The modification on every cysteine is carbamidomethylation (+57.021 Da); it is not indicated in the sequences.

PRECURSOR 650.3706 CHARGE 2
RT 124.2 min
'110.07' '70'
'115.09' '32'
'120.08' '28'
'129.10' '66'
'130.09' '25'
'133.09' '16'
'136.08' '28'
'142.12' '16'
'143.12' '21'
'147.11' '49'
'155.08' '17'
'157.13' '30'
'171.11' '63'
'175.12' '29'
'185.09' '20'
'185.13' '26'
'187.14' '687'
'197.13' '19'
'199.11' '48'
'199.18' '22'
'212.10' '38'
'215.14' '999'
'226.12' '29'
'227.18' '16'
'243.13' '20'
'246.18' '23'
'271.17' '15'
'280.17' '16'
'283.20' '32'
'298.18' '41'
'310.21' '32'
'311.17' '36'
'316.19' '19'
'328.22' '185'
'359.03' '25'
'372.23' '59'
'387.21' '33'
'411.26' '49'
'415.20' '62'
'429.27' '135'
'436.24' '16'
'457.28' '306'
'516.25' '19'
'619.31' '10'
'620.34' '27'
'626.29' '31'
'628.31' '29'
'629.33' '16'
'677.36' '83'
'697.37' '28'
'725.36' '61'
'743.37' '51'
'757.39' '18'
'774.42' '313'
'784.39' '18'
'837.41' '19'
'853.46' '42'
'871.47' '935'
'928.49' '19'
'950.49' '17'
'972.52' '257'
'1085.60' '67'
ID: TLITPPGYPNVK
Assignment confidence: confident
Elemental formula: C61H98N14O17
Theoretical neutral mass: 1298.7234 Da
Error: +2.5 ppm
Explained intensity: 84%
Precursor neutral mass: 1298.727 Da
Stretches of unproven order: T1-L2, P9-N10
Peak annotations: [(129.10, "y_1-H2O"), (130.09, "y_1-NH3"), (136.08, "Y immonium"), (147.11, "y_1"), (155.08, "PG internal"), (171.11, "TP-CO internal"), (187.14, "a_2"), (197.13, "b_2-H2O"), (199.11, "TP internal"), (199.18, "LI-CO internal"), (212.10, "PN internal"), (215.14, "b_2"), (227.18, "LI internal"), (246.18, "y_2"), (310.21, "b_3-H2O"), (311.17, "PNV internal"), (328.22, "b_3"), (411.26, "b_4-H2O"), (415.20, "PPGY internal"), (429.27, "b_4"), (436.24, "y_8^2+"), (457.28, "y_4"), (620.34, "y_5"), (626.29, "PPGYPN internal"), (628.31, "PGYPNV internal"), (677.36, "y_6"), (757.39, "y_7-NH3"), (774.42, "y_7"), (871.47, "y_8"), (972.52, "y_9"), (1085.60, "y_10")]

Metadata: Sample species: Homo sapiens. Experimental condition: strain: HEK293T; material: cells; method: Q Exactive, data-dependent MS/MS. The protein sample was treated with trypsin for digestion. The data were collected using HCD fragmentation.